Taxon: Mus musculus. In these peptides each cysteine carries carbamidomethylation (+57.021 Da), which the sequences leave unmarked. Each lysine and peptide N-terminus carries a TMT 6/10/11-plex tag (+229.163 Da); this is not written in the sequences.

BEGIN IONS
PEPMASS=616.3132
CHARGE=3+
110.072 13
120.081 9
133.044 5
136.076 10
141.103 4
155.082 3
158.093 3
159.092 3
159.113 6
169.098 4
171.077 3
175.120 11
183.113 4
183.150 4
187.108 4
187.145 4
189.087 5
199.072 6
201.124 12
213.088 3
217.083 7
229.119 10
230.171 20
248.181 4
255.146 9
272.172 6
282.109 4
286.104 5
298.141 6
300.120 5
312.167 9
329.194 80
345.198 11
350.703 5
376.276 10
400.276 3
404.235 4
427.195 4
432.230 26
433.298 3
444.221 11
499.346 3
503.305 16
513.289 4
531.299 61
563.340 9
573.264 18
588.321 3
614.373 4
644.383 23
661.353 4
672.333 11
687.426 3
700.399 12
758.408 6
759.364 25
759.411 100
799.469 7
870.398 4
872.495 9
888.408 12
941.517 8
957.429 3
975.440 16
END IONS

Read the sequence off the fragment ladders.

For precursor m/z 616.3132 and charge 3+: neutral mass 1845.918 Da.

y series, C-terminal residue first, counted from water plus a proton (19.018):
y1 175.120: +156.102 = R
y2 272.172: +97.052 = P
y3 329.194: +57.022 = G
y4 444.221: +115.027 = D
y5 573.264: +129.043 = E
y6 672.333: +99.069 = V
y7 759.364: +87.031 = S
y8 888.408: +129.044 = E
y9 975.440: +87.032 = S
Difference between MH+ and the last y ion: 871.49 = an unread stretch

b ladder (N-terminus first), start = proton (1.007):
b1 345.198: +344.191 = D with the terminal +229.16
b2 432.230: +87.032 = S
b3 531.299: +99.069 = V
b4 644.383: +113.084 = L/I
b5 759.411: +115.028 = a mass that would fit D
b6 872.495: +113.084 = L/I

The steps fix DSVL[115.028]LSESVEDGPR, where a mass stands for residues that they leave open. Each L may be isoleucine.

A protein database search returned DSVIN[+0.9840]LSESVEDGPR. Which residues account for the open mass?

The gap of 115.028 is N[+0.9840], calculated 115.027.
Whole peptide: calculated 1845.916 Da, measured 1845.918.

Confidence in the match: secure, 99%
Fragment matches: 155.082: internal-GP, 158.093: y(1)-NH3, 159.113: internal-SV-CO, 169.098: internal-SV-H2O, 175.120: y(1), 183.113: internal-LS-H2O, 187.108: internal-SV, 189.087: internal-SE-CO, 199.072: internal-SE-H2O, 201.124: internal-LS, 217.083: internal-SE, 229.119: internal-IN[+0.9840], 230.171: tag ion, 255.146: y(2)-NH3, 272.172: y(2), 312.167: y(3)-NH3, 329.194: y(3), 345.198: b(1), 404.235: a(2), 427.195: y(4)-NH3, 432.230: b(2), 444.221: y(4), 503.305: a(3), 513.289: b(3)-H2O, 531.299: b(3), 573.264: y(5), 644.383: b(4), 672.333: y(6), 759.364: y(7), 759.411: b(5), 870.398: y(8)-H2O, 872.495: b(6), 888.408: y(8), 941.517: b(7)-H2O, 957.429: y(9)-H2O, 975.440: y(9)